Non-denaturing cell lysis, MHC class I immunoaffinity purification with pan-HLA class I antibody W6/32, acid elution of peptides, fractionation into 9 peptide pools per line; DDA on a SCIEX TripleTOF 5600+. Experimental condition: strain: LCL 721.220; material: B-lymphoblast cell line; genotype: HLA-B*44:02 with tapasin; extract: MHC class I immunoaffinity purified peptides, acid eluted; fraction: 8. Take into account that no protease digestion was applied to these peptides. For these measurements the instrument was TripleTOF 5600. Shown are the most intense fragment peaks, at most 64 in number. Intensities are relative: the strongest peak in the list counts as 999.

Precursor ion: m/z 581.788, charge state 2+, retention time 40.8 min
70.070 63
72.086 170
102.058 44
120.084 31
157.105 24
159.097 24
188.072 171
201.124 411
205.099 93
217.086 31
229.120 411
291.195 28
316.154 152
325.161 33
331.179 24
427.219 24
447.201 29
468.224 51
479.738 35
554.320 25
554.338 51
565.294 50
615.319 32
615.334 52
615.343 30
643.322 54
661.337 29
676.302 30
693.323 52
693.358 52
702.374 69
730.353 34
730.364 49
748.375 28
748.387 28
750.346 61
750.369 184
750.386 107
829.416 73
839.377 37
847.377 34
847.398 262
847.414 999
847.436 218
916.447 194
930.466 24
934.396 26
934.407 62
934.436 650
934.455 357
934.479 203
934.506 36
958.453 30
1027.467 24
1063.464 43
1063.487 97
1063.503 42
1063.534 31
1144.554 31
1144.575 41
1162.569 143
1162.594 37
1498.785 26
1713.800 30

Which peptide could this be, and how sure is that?
1. VESPGQRGFW (99%)

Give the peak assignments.
205.099 is y1 | 565.294 is y4 | 693.358 is y5 | 750.369 is y6 | 847.414 is y7 | 934.455 is y8 | 1063.503 is y9 | 229.120 is b2 | 316.154 is b3 | 479.738 is b9++ | 916.447 is y8-H2O | 201.124 is a2 | 1162.569 is precursor | 120.084 is Imm-F

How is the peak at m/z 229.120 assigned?
m/z 229.120 is labelled b2, which refers to the first 2 residues (VE), charge 1+.

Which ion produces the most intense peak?
m/z 847.414 is y7: the last 7 residues (PGQRGFW), charge 1+.